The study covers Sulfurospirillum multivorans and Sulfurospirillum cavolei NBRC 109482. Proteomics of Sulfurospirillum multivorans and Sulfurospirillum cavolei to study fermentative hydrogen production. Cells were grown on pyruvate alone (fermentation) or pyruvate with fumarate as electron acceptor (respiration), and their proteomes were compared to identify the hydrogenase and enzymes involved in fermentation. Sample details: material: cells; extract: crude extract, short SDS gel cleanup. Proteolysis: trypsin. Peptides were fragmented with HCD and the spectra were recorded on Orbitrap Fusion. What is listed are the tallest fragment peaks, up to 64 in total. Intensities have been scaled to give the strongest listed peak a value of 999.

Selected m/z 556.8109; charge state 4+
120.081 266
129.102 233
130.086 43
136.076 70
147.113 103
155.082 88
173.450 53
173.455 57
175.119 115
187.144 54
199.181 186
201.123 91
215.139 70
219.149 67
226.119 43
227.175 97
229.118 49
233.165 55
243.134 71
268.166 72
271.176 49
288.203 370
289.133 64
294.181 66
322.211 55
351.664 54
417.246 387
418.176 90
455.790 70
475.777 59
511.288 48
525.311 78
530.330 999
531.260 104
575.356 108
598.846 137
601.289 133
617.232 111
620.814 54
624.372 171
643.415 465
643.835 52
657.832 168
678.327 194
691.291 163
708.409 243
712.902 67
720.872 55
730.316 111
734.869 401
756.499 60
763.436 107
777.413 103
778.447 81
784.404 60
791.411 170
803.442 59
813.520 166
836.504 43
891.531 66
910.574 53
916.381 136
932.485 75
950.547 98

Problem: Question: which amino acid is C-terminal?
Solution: R (arginine).

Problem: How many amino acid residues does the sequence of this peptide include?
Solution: Residue count: 19.

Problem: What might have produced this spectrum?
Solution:
1) C(+57.02)KEIC(+57.02)PGKIDIPGLILEIR	99%

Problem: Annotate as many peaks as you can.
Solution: 155.082 is internal PG, 175.119 is y1+, 199.181 is internal LI-CO, 201.123 is internal ID-CO, 215.139 is internal EI-CO, 227.175 is internal LI, 229.118 is internal ID, 243.134 is internal EI, 268.166 is internal IPG, 271.176 is y2-NH3+, 288.203 is y2+, 289.133 is b2+, 322.211 is y5++, 417.246 is y3+, 418.176 is b3+, 455.790 is y8++, 511.288 is internal PGKID, 530.330 is y4+, 531.260 is b4+, 601.289 is b10++, 624.372 is internal PGKIDI, 643.415 is y5+, 657.832 is b11++, 691.291 is b5+, 734.869 is b13++, 756.499 is y6+, 791.411 is b14++, 813.520 is y7+, 910.574 is y8+
Looks chimeric with: NYHSDIADLFVNKPGFIFK [z=4] - 147.113 is y1+, 294.181 is y2+, 617.232 is b5+, 708.409 is y6+, 730.316 is b6+, 836.504 is y7+, 916.381 is b8+, 950.547 is y8+